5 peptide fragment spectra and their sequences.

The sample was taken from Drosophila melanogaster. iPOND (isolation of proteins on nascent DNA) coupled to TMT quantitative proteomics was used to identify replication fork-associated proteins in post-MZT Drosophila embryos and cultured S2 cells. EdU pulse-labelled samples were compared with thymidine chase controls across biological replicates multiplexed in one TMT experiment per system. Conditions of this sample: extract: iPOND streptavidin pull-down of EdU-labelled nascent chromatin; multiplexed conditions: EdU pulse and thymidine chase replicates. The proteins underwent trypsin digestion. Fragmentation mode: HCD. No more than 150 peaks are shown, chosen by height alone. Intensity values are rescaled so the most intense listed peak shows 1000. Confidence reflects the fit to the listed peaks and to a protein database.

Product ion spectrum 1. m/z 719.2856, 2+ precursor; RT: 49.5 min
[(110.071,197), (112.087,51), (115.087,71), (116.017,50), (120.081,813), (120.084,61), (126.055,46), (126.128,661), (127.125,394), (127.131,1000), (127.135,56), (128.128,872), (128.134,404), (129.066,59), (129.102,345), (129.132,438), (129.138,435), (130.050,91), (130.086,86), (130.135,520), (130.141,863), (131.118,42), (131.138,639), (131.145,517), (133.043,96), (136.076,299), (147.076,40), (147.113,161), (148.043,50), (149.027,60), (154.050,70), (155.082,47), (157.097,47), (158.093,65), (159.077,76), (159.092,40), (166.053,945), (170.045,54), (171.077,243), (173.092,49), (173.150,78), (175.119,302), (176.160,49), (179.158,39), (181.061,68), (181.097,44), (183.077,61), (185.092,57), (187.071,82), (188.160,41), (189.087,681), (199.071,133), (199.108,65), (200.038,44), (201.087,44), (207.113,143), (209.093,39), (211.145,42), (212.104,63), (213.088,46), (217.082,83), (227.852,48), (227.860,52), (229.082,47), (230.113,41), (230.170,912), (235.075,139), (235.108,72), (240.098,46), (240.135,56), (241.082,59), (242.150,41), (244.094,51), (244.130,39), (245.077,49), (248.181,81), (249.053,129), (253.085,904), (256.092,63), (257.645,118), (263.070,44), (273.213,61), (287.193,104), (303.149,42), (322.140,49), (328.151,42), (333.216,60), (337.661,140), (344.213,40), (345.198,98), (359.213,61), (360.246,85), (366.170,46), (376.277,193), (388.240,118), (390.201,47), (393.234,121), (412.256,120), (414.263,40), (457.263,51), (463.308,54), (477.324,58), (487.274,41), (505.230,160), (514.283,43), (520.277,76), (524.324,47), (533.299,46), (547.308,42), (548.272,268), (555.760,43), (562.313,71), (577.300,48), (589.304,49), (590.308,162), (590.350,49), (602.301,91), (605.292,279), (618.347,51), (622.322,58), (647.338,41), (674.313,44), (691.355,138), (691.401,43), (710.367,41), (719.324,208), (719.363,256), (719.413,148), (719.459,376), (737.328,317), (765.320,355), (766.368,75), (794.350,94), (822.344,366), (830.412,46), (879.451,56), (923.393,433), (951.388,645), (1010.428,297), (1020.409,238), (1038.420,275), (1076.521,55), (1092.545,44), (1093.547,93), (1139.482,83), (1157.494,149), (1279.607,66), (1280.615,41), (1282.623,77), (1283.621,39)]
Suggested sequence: [TMT6plex]-GTC[Carbamidomethyl]GC[Carbamidomethyl]GESFSM[Oxidation]
Match probability: 0.99
Matched intensity: 62%
Bonds covered: 10 of 10
Fragment assignments: 166.053 is y1, 253.085 is y2, 287.193 is b1, 388.240 is b2, 548.272 is b3, 605.292 is b4, 765.320 is b5, 822.344 is b6, 951.388 is b7, 1038.420 is b8, 148.043 is y1-18, 189.087 is y2-64, 235.075 is y2-18, 1020.409 is b8-18, 360.246 is a2, 520.277 is a3, 577.300 is a4, 737.328 is a5, 794.350 is a6, 923.393 is a7, 1010.428 is a8, 322.140 is int. SFS, 120.081 is immonium F, 133.043 is immonium C(cam), 230.170 is whole tag, 126.128 is tag reporter, 127.125 is tag reporter, 127.131 is tag reporter, 127.135 is tag reporter, 128.128 is tag reporter, 128.134 is tag reporter, 129.132 is tag reporter, 129.138 is tag reporter, 130.135 is tag reporter, 130.141 is tag reporter, 131.138 is tag reporter, 131.145 is tag reporter

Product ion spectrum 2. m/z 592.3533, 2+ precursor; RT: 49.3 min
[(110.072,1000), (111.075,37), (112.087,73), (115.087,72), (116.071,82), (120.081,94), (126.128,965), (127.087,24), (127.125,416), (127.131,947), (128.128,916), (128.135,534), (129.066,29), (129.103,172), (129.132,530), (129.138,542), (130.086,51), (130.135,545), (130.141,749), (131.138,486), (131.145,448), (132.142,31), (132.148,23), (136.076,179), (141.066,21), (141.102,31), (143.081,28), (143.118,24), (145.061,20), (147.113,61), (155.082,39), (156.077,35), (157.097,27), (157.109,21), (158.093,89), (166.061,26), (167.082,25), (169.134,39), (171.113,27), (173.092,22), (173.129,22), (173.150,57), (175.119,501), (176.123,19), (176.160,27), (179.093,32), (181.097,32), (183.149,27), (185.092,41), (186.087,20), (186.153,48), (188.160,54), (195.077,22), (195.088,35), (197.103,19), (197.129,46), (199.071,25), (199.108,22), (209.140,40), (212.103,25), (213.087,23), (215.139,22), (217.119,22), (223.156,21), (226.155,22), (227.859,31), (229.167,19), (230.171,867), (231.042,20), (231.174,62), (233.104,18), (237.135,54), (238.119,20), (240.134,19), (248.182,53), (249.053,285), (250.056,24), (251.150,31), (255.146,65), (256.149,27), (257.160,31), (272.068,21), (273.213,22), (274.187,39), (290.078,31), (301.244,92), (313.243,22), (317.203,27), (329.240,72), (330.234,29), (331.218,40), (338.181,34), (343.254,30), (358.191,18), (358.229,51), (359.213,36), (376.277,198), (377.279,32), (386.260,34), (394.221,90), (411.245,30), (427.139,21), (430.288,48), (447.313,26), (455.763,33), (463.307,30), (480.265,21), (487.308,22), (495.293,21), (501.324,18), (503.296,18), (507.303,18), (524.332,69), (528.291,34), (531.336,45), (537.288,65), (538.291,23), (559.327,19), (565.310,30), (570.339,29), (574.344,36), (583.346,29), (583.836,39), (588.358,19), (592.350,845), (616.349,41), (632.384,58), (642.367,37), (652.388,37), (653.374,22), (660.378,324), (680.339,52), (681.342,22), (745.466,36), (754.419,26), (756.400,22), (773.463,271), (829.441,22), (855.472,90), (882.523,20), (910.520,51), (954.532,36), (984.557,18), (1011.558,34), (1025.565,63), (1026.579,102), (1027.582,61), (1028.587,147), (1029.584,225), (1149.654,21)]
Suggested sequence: [TMT6plex]-VTTEIHVR
Match probability: 0.99
Matched intensity: 68%
Bonds covered: 7 of 7
Fragment assignments: 175.119 is y1, 274.187 is y2, 411.245 is y3, 524.332 is y4, 653.374 is y5, 754.419 is y6, 855.472 is y7, 329.240 is b1, 430.288 is b2, 531.336 is b3, 660.378 is b4, 773.463 is b5, 910.520 is b6, 455.763 is b6^2+, 157.109 is y1-18, 158.093 is y1-17, 257.160 is y2-17, 394.221 is y3-17, 507.303 is y4-17, 642.367 is b4-18, 301.244 is a1, 632.384 is a4, 745.466 is a5, 882.523 is a6, 583.346 is parent-18^2+, 583.836 is parent-17^2+, 110.072 is immonium H, 112.087 is immonium R-17, 230.171 is whole tag, 126.128 is tag reporter, 127.125 is tag reporter, 127.131 is tag reporter, 128.128 is tag reporter, 128.135 is tag reporter, 129.132 is tag reporter, 129.138 is tag reporter, 130.135 is tag reporter, 130.141 is tag reporter, 131.138 is tag reporter, 131.145 is tag reporter, 111.075 is immonium H 13C, 132.142 is tag reporter 13C, 132.148 is tag reporter 13C, 176.123 is y1 13C, 231.174 is whole tag 13C

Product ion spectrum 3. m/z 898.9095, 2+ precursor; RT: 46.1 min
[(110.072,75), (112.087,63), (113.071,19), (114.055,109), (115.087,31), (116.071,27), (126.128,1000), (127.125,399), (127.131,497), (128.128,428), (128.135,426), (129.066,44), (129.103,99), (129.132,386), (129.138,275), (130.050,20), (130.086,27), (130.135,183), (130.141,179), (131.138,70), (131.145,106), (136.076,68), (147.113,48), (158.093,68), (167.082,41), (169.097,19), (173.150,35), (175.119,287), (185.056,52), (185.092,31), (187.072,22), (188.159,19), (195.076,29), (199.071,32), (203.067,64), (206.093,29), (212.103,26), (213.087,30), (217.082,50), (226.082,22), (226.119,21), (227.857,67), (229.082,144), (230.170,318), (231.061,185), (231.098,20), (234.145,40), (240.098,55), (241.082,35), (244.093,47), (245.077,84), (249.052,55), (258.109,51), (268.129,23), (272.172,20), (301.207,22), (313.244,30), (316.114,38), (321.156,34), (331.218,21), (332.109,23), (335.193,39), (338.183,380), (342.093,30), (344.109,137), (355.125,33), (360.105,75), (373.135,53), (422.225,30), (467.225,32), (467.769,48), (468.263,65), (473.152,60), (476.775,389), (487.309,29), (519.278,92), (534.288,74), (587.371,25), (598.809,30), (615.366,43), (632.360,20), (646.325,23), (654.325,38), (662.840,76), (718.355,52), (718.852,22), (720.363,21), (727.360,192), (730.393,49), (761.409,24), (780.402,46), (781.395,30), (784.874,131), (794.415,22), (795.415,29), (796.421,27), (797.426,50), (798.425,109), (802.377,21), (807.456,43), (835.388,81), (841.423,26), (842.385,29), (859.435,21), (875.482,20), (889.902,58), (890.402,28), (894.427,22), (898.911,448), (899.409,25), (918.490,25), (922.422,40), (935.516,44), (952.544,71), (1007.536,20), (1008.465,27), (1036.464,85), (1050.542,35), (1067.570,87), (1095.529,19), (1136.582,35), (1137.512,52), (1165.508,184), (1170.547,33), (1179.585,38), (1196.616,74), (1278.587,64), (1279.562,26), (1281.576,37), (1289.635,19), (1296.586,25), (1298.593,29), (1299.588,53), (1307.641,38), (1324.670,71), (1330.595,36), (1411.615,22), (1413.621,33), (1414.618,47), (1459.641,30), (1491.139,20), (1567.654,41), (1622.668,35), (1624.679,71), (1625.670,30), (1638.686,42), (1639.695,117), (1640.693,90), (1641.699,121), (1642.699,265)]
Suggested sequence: [Acetyl]-ADDEQEDQK[TMT6plex]EYR
Match probability: 0.99
Matched intensity: 62%
Bonds covered: 10 of 11
Fragment assignments: 175.119 is y1, 338.183 is y2, 467.225 is y3, 952.544 is y5, 1067.570 is y6, 534.288 is y6^2+, 1196.616 is y7, 598.809 is y7^2+, 1324.670 is y8, 662.840 is y8^2+, 727.360 is y9^2+, 784.874 is y10^2+, 842.385 is y11^2+, 114.055 is b1, 229.082 is b2, 344.109 is b3, 473.152 is b4, 1330.595 is b9, 1459.641 is b10, 158.093 is y1-17, 321.156 is y2-17, 807.456 is y4-17, 935.516 is y5-17, 1050.542 is y6-17, 1179.585 is y7-17, 1307.641 is y8-17, 654.325 is y8-17^2+, 718.355 is y9-18^2+, 316.114 is a3, 889.902 is parent-18^2+, 898.911 is parent^2+, 342.093 is int. DDE-18, 355.125 is int. DEQ-18, 360.105 is int. DDE, 373.135 is int. DEQ, 615.366 is int. QK[TMT6plex]E, 730.393 is int. EDQK[TMT6plex], 112.087 is immonium R-17, 136.076 is immonium Y, 230.170 is whole tag, 126.128 is tag reporter, 127.125 is tag reporter, 127.131 is tag reporter, 128.128 is tag reporter, 128.135 is tag reporter, 129.132 is tag reporter, 129.138 is tag reporter, 130.135 is tag reporter, 130.141 is tag reporter, 131.138 is tag reporter, 131.145 is tag reporter, 718.852 is y9-18^2+ 13C, 890.402 is parent-18^2+ 13C, 899.409 is parent^2+ 13C

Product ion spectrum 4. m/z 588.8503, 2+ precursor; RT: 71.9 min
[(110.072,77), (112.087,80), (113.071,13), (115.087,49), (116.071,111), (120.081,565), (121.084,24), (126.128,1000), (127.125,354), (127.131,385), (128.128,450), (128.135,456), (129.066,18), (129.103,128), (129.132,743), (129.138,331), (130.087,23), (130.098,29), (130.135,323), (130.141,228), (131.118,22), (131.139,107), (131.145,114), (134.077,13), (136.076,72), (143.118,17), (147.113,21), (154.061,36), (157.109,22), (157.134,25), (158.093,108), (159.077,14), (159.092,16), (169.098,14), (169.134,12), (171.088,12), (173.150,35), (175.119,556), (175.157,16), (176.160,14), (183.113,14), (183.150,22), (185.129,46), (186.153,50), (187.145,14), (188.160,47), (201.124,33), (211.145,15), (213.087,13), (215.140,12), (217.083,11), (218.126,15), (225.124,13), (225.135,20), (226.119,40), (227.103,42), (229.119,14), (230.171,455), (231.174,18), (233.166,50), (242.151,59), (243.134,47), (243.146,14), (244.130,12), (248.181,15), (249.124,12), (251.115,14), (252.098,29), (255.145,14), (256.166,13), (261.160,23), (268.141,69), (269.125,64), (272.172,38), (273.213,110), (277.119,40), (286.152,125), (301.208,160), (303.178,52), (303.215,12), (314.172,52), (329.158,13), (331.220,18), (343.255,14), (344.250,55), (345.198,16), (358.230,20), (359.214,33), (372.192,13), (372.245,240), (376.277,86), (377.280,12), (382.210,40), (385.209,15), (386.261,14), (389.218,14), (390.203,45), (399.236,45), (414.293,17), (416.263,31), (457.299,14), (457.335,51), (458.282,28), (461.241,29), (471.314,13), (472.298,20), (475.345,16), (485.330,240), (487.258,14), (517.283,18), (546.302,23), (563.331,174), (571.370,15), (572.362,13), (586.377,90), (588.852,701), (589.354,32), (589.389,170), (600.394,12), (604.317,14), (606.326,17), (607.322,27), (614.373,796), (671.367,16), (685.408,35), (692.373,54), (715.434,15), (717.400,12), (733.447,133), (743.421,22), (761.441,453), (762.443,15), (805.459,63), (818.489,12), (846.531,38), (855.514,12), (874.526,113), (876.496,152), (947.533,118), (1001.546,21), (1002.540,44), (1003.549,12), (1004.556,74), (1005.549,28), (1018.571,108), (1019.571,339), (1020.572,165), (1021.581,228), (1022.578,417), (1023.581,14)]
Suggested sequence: [TMT6plex]-AALEFLQR
Match probability: 0.99
Matched intensity: 74%
Bonds covered: 7 of 7
Fragment assignments: 175.119 is y1, 303.178 is y2, 416.263 is y3, 563.331 is y4, 692.373 is y5, 805.459 is y6, 876.496 is y7, 301.208 is b1, 372.245 is b2, 485.330 is b3, 614.373 is b4, 761.441 is b5, 874.526 is b6, 157.109 is y1-18, 158.093 is y1-17, 286.152 is y2-17, 399.236 is y3-17, 546.302 is y4-17, 273.213 is a1, 344.250 is a2, 457.335 is a3, 586.377 is a4, 733.447 is a5, 846.531 is a6, 588.852 is parent^2+, 157.134 is int. AL-28, 185.129 is int. AL, 215.140 is int. LE-28, 225.124 is int. LE-18, 233.166 is int. FL-28, 242.151 is int. LQ, 243.134 is int. LE, 249.124 is int. EF-28, 261.160 is int. FL, 277.119 is int. EF, 314.172 is int. ALE, 372.192 is int. LEF-18, 389.218 is int. FLQ, 390.203 is int. LEF, 461.241 is int. ALEF, 112.087 is immonium R-17, 120.081 is immonium F, 230.171 is whole tag, 126.128 is tag reporter, 127.125 is tag reporter, 127.131 is tag reporter, 128.128 is tag reporter, 128.135 is tag reporter, 129.132 is tag reporter, 129.138 is tag reporter, 130.135 is tag reporter, 130.141 is tag reporter, 131.139 is tag reporter, 131.145 is tag reporter, 121.084 is immonium F 13C, 231.174 is whole tag 13C, 589.354 is parent^2+ 13C, 762.443 is b5 13C

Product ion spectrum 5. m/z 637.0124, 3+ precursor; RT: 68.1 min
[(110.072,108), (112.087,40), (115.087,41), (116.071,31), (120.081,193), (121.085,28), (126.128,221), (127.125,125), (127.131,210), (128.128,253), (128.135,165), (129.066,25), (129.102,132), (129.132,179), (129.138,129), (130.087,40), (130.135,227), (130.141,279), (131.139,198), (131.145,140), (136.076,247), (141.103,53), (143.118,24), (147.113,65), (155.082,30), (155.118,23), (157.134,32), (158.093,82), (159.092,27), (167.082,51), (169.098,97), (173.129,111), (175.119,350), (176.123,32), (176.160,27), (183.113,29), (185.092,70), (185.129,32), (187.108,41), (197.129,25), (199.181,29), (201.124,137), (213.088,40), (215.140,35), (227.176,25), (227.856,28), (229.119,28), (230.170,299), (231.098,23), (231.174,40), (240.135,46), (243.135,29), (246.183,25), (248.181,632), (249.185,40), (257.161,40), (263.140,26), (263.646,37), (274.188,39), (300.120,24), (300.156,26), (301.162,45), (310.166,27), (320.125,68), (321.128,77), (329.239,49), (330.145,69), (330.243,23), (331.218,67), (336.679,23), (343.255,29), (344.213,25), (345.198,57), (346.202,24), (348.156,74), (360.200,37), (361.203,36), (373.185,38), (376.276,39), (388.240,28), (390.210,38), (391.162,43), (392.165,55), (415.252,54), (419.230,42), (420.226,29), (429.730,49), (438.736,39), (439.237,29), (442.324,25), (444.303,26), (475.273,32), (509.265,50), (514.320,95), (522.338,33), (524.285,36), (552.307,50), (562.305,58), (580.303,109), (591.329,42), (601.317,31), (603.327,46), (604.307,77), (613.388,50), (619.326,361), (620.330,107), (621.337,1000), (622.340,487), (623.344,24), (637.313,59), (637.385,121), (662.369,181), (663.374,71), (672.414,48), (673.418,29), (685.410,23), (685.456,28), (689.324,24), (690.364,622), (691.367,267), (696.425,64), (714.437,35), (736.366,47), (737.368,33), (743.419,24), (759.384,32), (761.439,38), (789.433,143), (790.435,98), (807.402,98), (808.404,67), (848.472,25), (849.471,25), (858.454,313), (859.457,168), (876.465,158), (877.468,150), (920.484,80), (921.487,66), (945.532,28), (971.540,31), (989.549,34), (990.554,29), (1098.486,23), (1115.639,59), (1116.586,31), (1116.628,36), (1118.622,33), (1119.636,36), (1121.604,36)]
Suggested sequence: [TMT6plex]-TGSSGAVSLLADPSYVR
Match probability: 0.99
Matched intensity: 71%
Bonds covered: 15 of 16
Fragment assignments: 175.119 is y1, 274.188 is y2, 524.285 is y4, 621.337 is y5, 736.366 is y6, 807.402 is y7, 920.484 is y8, 331.218 is b1, 388.240 is b2, 475.273 is b3, 562.305 is b4, 619.326 is b5, 690.364 is b6, 789.433 is b7, 876.465 is b8, 989.549 is b9, 158.093 is y1-17, 257.161 is y2-17, 420.226 is y3-17, 603.327 is y5-18, 604.307 is y5-17, 601.317 is b5-18, 858.454 is b8-18, 971.540 is b9-18, 591.329 is a5, 662.369 is a6, 761.439 is a7, 848.472 is a8, 129.066 is int. GA, 157.134 is int. LA-28, 167.082 is int. PS-18, 169.098 is int. VS-18, 173.129 is int. SL-28, 183.113 is int. SL-18, 185.092 is int. PS, 185.129 is int. LA, 187.108 is int. VS, 199.181 is int. LL-28, 201.124 is int. SL, 213.088 is int. DP, 227.176 is int. LL, 263.140 is int. YV, 300.120 is int. DPS, 300.156 is int. LAD, 330.145 is int. PSY-18, 348.156 is int. PSY, 112.087 is immonium R-17, 136.076 is immonium Y, 230.170 is whole tag, 126.128 is tag reporter, 127.125 is tag reporter, 127.131 is tag reporter, 128.128 is tag reporter, 128.135 is tag reporter, 129.132 is tag reporter, 129.138 is tag reporter, 130.135 is tag reporter, 130.141 is tag reporter, 131.139 is tag reporter, 131.145 is tag reporter, 176.123 is y1 13C, 231.174 is whole tag 13C, 620.330 is b5 13C, 622.340 is y5 13C, 623.344 is y5 13C2, 663.374 is a6 13C, 691.367 is b6 13C, 737.368 is y6 13C, 790.435 is b7 13C, 808.404 is y7 13C, 849.471 is a8 13C, 859.457 is b8-18 13C, 877.468 is b8 13C, 921.487 is y8 13C, 990.554 is b9 13C